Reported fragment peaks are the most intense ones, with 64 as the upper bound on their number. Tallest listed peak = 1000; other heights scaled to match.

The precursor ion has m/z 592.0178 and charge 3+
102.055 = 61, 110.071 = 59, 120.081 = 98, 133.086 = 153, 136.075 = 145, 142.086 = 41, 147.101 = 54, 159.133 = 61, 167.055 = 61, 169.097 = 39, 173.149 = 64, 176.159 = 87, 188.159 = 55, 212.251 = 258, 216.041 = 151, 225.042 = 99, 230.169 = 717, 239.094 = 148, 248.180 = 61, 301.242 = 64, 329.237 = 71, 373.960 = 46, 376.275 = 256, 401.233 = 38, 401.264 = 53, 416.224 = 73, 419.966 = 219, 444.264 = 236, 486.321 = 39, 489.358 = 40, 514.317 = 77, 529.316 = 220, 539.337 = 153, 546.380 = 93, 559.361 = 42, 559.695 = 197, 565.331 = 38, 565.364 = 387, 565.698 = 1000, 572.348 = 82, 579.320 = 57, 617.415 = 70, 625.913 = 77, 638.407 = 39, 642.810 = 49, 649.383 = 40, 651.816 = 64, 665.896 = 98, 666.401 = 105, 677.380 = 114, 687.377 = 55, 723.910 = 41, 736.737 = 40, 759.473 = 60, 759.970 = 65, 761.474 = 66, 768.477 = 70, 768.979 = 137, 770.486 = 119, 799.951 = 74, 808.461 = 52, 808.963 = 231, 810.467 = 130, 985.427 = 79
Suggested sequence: (tmt)-VDK(tmt)LY(ph)AGLK(tmt), secure
Theoretical neutral mass: 1773.0410 Da | Explained intensity: 28% | Backbone bonds with an ion: 7 of 8 | Observed mass: 1773.032 Da
Ion assignments:
whole tag 230.169
y1 376.275
b2 444.264
Y(ph) immonium 216.041
Y immonium 136.075
y7²⁺ M+1 666.401
y7²⁺ 665.896
y3 546.380
b1 329.237
y4 617.415
a1 301.242
b5²⁺ 579.320
b3²⁺ 401.264
parent-H3PO4³⁺ 559.361
y2 489.358

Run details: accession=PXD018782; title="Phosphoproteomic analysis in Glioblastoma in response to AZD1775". The origin of the sample is Homo sapiens. Sample details: strain: patient-derived xenograft line GBM12; material: glioblastoma xenograft tumour tissue; health: glioblastoma; method: TMT5plex labelling. The peptides come from proteins digested with trypsin. The technique used to fragment the peptides was HCD.